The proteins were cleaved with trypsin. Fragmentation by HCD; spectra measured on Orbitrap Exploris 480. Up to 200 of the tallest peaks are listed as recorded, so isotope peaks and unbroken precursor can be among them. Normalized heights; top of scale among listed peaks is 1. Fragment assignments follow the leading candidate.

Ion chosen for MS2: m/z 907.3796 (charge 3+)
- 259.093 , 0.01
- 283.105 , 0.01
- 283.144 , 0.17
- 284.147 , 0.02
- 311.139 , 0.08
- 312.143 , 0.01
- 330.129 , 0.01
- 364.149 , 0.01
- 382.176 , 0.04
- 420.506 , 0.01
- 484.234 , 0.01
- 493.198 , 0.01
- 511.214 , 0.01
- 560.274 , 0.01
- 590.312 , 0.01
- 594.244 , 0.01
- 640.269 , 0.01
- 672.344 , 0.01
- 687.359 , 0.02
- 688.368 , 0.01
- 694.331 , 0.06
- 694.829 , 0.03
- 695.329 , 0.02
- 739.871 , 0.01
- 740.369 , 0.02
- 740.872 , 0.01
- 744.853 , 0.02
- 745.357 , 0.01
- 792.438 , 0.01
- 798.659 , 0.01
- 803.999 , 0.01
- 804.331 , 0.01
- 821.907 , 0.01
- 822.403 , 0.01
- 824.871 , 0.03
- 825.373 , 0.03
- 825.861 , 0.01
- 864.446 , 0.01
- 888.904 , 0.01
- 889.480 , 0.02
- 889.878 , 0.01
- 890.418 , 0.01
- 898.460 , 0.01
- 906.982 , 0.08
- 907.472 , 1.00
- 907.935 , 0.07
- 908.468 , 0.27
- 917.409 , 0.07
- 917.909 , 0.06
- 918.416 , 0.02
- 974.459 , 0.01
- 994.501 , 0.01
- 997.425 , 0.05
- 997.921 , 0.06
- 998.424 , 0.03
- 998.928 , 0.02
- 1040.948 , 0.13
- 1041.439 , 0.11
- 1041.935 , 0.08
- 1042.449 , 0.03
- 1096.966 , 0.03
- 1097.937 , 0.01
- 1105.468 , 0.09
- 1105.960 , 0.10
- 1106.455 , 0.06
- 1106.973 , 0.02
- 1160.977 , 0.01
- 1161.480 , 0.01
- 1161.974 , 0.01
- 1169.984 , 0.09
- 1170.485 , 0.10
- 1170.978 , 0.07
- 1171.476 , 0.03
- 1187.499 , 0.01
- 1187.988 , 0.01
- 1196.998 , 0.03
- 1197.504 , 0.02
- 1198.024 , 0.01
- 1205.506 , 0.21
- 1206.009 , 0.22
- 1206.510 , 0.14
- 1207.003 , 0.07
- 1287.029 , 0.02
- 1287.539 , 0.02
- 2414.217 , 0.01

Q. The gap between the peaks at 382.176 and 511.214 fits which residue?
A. Spacing 129.038 -> glutamate (E), residue mass 129.043.

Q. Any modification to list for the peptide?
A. Yes, this peptide has carbamidomethylation on C7, carbamidomethylation on C10 and carbamidomethylation on C13.

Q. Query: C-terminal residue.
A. Arginine (R)

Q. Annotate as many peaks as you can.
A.
590.312 y4+
687.359 y5+
974.459 y8+
694.331 y11++
744.853 y12++
824.871 y13++
888.904 y14++
917.409 y15++
997.425 y16++
1040.948 y17++
1105.468 y18++
1169.984 y19++
1205.506 y20++
1287.029 y21++
311.139 b2+
382.176 b3+
511.214 b4+
640.269 b5+
1096.966 y18-NH3++
1160.977 y19-H2O++
1196.998 y20-NH3++
283.144 a2+
259.093 int EE
330.129 int AEE
364.149 int YAE
284.147 a2+ 13C
312.143 b2+ 13C
688.368 y5+ 13C
694.829 y11++ 13C
695.329 y11++ 13C2
745.357 y12++ 13C
825.373 y13++ 13C
917.909 y15++ 13C
918.416 y15++ 13C2
997.921 y16++ 13C
998.424 y16++ 13C2
998.928 y16++ 13C3
1105.960 y18++ 13C
1106.455 y18++ 13C2
1161.480 y19-H2O++ 13C
1161.974 y19-H2O++ 13C2
1170.485 y19++ 13C
1170.978 y19++ 13C2
1171.476 y19++ 13C3
1197.504 y20-NH3++ 13C
1206.009 y20++ 13C
1206.510 y20++ 13C2
1207.003 y20++ 13C3
1287.539 y21++ 13C

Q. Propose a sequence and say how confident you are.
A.
- FYAEESC(+57.02)GQC(+57.02)TPC(+57.02)REGTPWQTR, 99%

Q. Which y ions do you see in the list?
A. y4, y5, y8, y11, y12, y13, y14, y15, y16, y17, y18, y19, y20 and y21.

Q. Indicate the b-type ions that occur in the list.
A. b2, b3, b4 and b5.

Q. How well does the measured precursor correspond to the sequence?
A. Error -1.6 ppm vs. calculated m/z 907.3811.